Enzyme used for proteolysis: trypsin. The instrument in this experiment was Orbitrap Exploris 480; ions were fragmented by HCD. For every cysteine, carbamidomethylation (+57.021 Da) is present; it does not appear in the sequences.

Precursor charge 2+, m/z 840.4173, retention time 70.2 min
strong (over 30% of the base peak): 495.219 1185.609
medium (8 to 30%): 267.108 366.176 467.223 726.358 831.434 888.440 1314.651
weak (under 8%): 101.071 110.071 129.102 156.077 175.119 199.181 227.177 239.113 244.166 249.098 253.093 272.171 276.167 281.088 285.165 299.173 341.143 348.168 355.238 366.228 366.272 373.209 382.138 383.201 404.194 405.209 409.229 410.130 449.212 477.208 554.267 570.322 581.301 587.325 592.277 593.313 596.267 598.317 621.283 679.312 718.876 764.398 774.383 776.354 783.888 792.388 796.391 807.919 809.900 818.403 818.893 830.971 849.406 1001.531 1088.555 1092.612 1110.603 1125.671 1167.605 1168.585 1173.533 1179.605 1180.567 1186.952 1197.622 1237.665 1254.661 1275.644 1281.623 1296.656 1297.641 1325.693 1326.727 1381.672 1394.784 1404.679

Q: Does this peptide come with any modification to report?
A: No, there is none to report.

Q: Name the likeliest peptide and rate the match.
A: IDHEPSLGPLTDETR (prob. 0.99)

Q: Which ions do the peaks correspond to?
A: immonium H (110.071), y1 (175.119), int HE-CO (239.113), int HE-H2O (249.098), int DH (253.093), int HE (267.108), y2 (276.167), b3-H2O (348.168), b3 (366.176), int DHE (382.138), y3 (405.209), a4 (467.223), b4-H2O (477.208), b4 (495.219), b5 (592.277), y11++ (593.313), y5 (621.283), b6 (679.312), y13++ (726.358), a7 (764.398), b7-H2O (774.383), b7 (792.388), b8 (849.406), y8 (888.440), y9 (1001.531), y10 (1088.555), y11-H2O (1167.605), y11-NH3 (1168.585), y11 (1185.609), y12-H2O (1296.656), y12-NH3 (1297.641), y12 (1314.651), b13 (1404.679)

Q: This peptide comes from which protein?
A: Beta-lactamase family protein (RL1716, Q1MIJ9, Rhizobium johnstonii), residues 170 to 184; it is shared, with other genes numbering 13.

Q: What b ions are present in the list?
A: b3, b4, b5, b6, b7, b8 and b13.

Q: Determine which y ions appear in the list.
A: y1, y2, y3, y5, y8, y9, y10, y11, y12 and y13.